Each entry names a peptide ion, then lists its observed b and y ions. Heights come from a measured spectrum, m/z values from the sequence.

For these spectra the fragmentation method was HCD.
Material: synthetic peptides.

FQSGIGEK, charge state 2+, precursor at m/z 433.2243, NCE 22
147.11 2 y1
276.13 39 b2
333.18 5 y3
359.69 4 y7^2
363.17 3 b3
503.28 8 y5
590.31 100 y6
718.37 13 y7

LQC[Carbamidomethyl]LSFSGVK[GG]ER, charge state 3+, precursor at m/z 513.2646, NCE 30
175.12 28 y1
242.15 41 b2
273.65 7 y3^2
304.16 31 y2
323.19 22 y4^2
351.70 12 y5^2
395.21 18 y6^2
402.18 22 b3
512.26 9 y8^2
515.26 6 b4
546.30 100 y3
602.30 19 b5
645.37 27 y4
648.82 14 y10^2
702.39 94 y5
789.42 99 y6
936.49 36 y7
1023.52 53 y8

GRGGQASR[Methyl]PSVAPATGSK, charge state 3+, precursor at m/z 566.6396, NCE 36
147.11 51 y1
214.13 12 b2
234.14 44 y2
291.17 39 y3
392.21 25 y4
392.71 11 b8^2
484.75 4 b10^2
527.27 4 b6
534.29 24 b11^2
560.30 23 y6
569.81 100 b12^2
618.33 4 b13^2
631.34 14 y7
653.85 48 b14^2
704.38 25 b15^2
714.38 4 y15^2
732.89 44 b16^2
742.89 30 y16^2
776.40 22 b17^2
914.49 16 y10

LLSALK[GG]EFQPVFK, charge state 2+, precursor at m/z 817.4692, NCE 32
147.11 22 y1
227.18 29 b2
294.18 51 y2
314.21 17 b3
385.24 16 b4
490.30 100 y4
568.81 15 y8^2
618.36 13 y5
625.35 20 y9^2
704.39 17 y11^2
740.47 11 b6
760.93 12 y12^2
765.43 38 y6
869.51 10 b7
894.47 68 y7
1016.58 21 b8
1136.61 59 y8
1144.64 11 b9
1249.69 22 y9
1320.73 19 y10
1340.76 7 b11
1407.76 28 y11

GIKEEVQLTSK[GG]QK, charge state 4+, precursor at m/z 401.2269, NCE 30
147.11 28 y1
171.11 15 b2
173.11 2 y3^3
275.17 32 y2
279.15 3 b5^2
299.21 6 b3
302.67 4 y4^2
328.68 3 b6^2
353.20 21 y5^2
392.71 3 b7^2
409.74 7 y6^2
428.25 22 b4
517.31 40 y3
557.29 87 b5
604.34 100 y4
652.35 4 y10^2
656.36 27 b6
705.39 83 y5
728.39 5 b12^2
784.42 9 b7
818.47 9 y6

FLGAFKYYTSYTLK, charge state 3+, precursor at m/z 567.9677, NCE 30
261.16 39 b2
318.18 11 b3
361.24 12 y3
389.22 5 b4
524.31 6 y4
583.81 11 y9^2
611.34 15 y5
657.34 9 y10^2
692.86 5 y11^2
712.39 31 y6
721.37 100 y12^2
777.91 22 y13^2
827.45 6 b7
875.45 18 y7
1038.51 27 y8
1166.61 9 y9

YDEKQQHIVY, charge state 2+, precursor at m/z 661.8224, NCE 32
182.08 18 y1
279.10 27 b2
281.15 25 y2
408.14 7 b3
465.21 100 b7^2
521.75 40 b8^2
522.78 6 y8^2
531.29 4 y4
536.24 4 b4
571.29 17 b9^2
580.29 5 y9^2
664.29 5 b5
787.41 3 y6
792.35 18 b6
915.50 6 y7
929.41 51 b7
1042.50 17 b8
1044.55 4 y8
1141.56 2 b9
1159.57 3 y9

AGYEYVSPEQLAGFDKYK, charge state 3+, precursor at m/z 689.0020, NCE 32
129.07 7 b2
147.11 10 y1
292.13 31 b3
310.18 13 y2
379.20 2 y6^2
414.72 3 y7^2
421.17 18 b4
438.27 16 y3
471.26 2 y8^2
535.29 5 y9^2
553.30 8 y4
584.24 7 b5
599.81 6 y10^2
648.34 100 y11^2
691.85 100 y12^2
700.37 5 y5
741.39 33 y13^2
757.39 42 y6
770.34 2 b7
822.92 35 y14^2
828.43 54 y7
878.41 9 b16^2
887.44 16 y15^2
941.51 29 y8
968.97 3 y16^2
997.48 4 y17^2
1069.57 14 y9
1124.49 3 b10
1198.61 8 y10
1295.66 40 y11
1382.70 26 y12
1481.76 3 y13

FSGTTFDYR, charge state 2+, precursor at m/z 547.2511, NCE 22
175.12 2 y1
235.11 65 b2
292.13 4 b3
338.18 40 y2
351.17 2 y5^2
393.18 15 b4
401.69 1 y6^2
430.20 3 y7^2
453.21 9 y3
473.72 6 y8^2
494.22 4 b5
600.28 25 y4
641.29 1 b6
701.33 42 y5
756.32 9 b7
802.37 14 y6
859.39 100 y7
946.43 41 y8

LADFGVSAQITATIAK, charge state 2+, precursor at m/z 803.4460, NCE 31
147.11 9 y1
185.13 27 b2
218.15 21 y2
300.16 83 b3
331.23 12 y3
432.28 21 y4
447.22 3 b4
503.32 17 y5
504.25 15 b5
603.31 9 b6
604.37 33 y6
717.45 20 y7
845.51 19 y8
889.44 4 b9
916.55 27 y9
1003.58 100 y10
1102.65 15 y11
1159.67 39 y12
1306.74 8 y13
1421.76 8 y14

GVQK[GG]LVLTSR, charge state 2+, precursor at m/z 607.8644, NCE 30
157.10 15 b2
175.12 13 y1
262.15 27 y2
285.16 35 b3
363.20 55 y3
465.79 9 y7^2
476.28 84 y4
477.29 10 b8^2
520.81 55 b9^2
527.29 19 b4
529.82 57 y8^2
575.35 98 y5
579.35 18 y9^2
640.38 19 b5
688.44 100 y6
739.45 18 b6
852.53 14 b7
930.57 70 y7
1058.63 24 y8

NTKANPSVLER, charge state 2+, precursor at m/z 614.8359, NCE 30
175.12 14 y1
216.10 18 b2
304.16 3 y2
344.19 7 b3
415.23 23 b4
417.25 5 y3
507.29 62 y9^2
516.31 3 y4
529.27 18 b5
557.81 23 y10^2
700.40 84 y6
812.43 1 b8
814.44 62 y7
885.48 100 y8
1013.57 24 y9
1054.55 2 b10

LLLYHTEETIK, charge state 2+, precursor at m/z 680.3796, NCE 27
147.11 33 y1
227.18 100 b2
260.20 7 y2
340.26 45 b3
361.24 11 y3
429.22 26 y7^2
490.29 10 y4
510.75 45 y8^2
567.30 100 y9^2
623.84 34 y10^2
640.38 16 b5
720.38 47 y6
857.44 86 y7
999.51 13 b8
1020.50 66 y8
1100.56 16 b9
1133.58 47 y9

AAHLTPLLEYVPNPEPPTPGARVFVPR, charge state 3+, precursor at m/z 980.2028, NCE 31
175.12 6 y1
272.17 3 y2
280.14 67 b3
393.22 30 b4
494.27 46 b5
647.37 48 y12^2
704.41 1 b7
760.42 6 y14^2
817.49 4 b8
865.97 30 y16^2
915.50 6 y17^2
946.54 4 b9
997.04 12 y18^2
1061.56 10 y19^2
1118.10 6 y20^2
1174.64 7 y21^2
1208.67 4 b11
1223.17 100 y22^2
1273.69 42 y23^2
1293.74 10 y12
1330.23 18 y24^2